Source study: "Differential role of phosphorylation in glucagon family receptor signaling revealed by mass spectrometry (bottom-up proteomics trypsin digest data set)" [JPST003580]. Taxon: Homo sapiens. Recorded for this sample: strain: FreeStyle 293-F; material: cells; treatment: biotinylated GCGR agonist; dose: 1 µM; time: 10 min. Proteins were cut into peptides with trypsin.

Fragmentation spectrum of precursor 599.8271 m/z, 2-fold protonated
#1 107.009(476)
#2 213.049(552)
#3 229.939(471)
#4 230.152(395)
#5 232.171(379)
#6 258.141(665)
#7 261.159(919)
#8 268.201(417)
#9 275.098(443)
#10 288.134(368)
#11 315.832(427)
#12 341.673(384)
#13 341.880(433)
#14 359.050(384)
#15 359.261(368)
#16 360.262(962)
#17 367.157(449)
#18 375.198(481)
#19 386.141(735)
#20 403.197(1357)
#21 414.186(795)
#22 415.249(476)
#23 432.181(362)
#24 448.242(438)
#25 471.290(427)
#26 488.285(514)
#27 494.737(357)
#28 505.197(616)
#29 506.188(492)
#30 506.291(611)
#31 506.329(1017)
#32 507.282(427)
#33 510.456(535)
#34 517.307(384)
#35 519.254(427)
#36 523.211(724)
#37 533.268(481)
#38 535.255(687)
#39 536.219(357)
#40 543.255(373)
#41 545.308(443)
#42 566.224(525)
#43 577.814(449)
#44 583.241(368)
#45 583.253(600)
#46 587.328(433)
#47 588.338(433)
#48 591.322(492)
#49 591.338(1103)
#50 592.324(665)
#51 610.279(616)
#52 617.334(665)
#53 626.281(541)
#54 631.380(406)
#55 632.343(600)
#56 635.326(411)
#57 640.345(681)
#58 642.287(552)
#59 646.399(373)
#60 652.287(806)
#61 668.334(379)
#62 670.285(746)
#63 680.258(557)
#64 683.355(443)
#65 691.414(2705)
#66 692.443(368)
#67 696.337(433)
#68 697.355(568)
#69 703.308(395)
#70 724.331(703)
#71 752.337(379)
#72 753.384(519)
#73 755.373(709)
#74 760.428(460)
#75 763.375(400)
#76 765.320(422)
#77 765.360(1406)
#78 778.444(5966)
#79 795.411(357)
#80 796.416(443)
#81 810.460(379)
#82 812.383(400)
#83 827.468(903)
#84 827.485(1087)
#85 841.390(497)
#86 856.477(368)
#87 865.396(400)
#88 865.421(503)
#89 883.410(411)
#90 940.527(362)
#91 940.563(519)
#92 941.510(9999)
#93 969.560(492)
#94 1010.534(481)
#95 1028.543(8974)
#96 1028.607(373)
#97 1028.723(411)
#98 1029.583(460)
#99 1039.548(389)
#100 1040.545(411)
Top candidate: [+57.0215]-ISYSGQFLVK
Match probability: 80%
Measured neutral mass: 1197.640 Da
Matched peaks: a2 (230.152); b2 (258.141); internal FL (261.159); y3 (359.261); b3-18 (403.197); internal QFLV (488.285); y4 (506.329); prec-17^2 (591.322); y6 (691.414); y7-18 (760.428); y7 (778.444); y8 (941.510); y9-18 (1010.534); y9 (1028.543)